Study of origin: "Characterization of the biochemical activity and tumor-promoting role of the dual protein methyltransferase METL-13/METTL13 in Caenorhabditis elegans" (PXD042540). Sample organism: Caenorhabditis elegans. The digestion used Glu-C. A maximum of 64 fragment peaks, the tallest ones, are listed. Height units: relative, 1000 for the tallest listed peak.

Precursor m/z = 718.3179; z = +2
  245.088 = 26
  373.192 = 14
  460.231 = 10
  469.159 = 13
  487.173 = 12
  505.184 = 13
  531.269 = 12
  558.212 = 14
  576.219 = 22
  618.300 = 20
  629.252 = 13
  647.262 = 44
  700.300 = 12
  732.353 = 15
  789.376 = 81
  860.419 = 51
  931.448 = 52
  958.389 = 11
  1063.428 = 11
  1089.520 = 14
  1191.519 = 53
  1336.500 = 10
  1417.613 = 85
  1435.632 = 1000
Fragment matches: 460.231 (y4), 531.269 (y5 +A), 618.300 (y6 +S), 732.353 (y7 +N), 789.376 (y8 +G), 860.419 (y9 +A), 931.448 (y10 +A), 1089.520 (y12 +SA), 505.184 (b6), 576.219 (b7 +A), 647.262 (b8 +A), 1063.428 (b13), 1191.519 (b14 +K), 487.173 (b6-H2O), 558.212 (b7-H2O), 629.252 (b8-H2O), 958.389 (b12-H2O), 1435.632 (p)
Sequence: N(+0.98)GSSSAAAGNSASKPE
Chance of being right: 98%
Formula: C55H90N18O27
Theoretical neutral mass: 1434.6223 Da
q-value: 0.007
Measured neutral mass: 1434.621 Da